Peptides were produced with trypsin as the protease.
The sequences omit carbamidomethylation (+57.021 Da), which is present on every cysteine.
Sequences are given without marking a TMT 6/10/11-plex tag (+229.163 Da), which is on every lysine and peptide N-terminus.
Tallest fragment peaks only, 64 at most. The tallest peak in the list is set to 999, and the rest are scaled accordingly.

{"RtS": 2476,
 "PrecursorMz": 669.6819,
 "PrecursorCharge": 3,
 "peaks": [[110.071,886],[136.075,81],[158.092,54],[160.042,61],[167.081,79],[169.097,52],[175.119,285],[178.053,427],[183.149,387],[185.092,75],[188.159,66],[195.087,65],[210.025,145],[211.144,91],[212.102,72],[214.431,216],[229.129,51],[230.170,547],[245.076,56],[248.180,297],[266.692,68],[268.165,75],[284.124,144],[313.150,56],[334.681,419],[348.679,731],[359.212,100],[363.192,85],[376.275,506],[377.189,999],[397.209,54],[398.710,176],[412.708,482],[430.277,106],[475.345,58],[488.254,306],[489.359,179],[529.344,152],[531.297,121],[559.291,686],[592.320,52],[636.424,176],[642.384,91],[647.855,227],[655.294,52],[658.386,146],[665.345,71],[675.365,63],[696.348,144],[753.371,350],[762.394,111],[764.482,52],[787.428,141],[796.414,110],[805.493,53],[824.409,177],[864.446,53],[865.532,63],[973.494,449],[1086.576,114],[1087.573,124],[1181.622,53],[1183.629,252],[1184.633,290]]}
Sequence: EEAHGAPLGEEEVALAR
Confidence in the match: almost certain
Monoisotopic mass: 2006.0272 Da | Intensity explained: 67% | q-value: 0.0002 | Measured neutral mass: 2006.024 Da
Peak labels:
110.071 Imm-H
158.092 y1-NH3
169.097 int AP
175.119 y1
183.149 int PL-CO
195.087 int HG
211.144 int PL
229.129 y2-NH3
230.170 intact tag
268.165 int PLG
348.679 b4^2
359.212 b1
377.189 b5^2
397.209 int PLGE
412.708 b6^2
430.277 y4
488.254 b2
529.344 y5
531.297 a3
559.291 b3
592.320 y11^2
655.294 int PLGEEE
658.386 y6
696.348 b4
753.371 b5
787.428 y7
796.414 a6
824.409 b6
973.494 y9
1086.576 y10
1087.573 y10 isotope
1183.629 y11
1184.633 y11 isotope